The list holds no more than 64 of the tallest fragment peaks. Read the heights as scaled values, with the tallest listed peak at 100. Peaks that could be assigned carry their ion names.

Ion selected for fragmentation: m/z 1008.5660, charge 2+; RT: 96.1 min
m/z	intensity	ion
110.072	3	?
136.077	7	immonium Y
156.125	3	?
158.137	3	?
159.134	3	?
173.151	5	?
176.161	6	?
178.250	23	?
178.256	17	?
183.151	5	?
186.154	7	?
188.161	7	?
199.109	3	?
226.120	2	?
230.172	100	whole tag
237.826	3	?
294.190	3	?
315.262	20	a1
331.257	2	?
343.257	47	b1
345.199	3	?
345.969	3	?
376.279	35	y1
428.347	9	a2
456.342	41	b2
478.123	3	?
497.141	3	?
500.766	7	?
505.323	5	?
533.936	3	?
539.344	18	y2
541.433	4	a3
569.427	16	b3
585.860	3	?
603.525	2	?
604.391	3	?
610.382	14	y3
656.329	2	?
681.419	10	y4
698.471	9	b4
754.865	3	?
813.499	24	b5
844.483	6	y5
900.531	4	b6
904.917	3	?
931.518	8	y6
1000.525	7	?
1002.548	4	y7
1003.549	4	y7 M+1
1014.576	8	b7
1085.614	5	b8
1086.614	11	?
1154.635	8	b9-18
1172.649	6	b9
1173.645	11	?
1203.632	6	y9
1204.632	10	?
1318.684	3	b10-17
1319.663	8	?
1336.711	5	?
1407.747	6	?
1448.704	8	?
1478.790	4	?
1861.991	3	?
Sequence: [TMT6plex]-LLIEDSNASYAAYK[TMT6plex]
Estimated probability: 99%
Other candidates: none
Molecular formula: C86[13C]8H148N18[15N]2O28
Precursor mass error: +9.6 ppm
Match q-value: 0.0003
Protein's organism: Desulfitobacterium hafniense
Neutral mass: 2015.117 Da

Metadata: The origin of the sample is Desulfitobacterium hafniense DCB-2. Conditions of this sample: strain: DCB-2; material: cells; extract: OFF-Gel peptide fraction; fraction: 02. enzyme=trypsin. Acquisition: HCD on Orbitrap Fusion Lumos.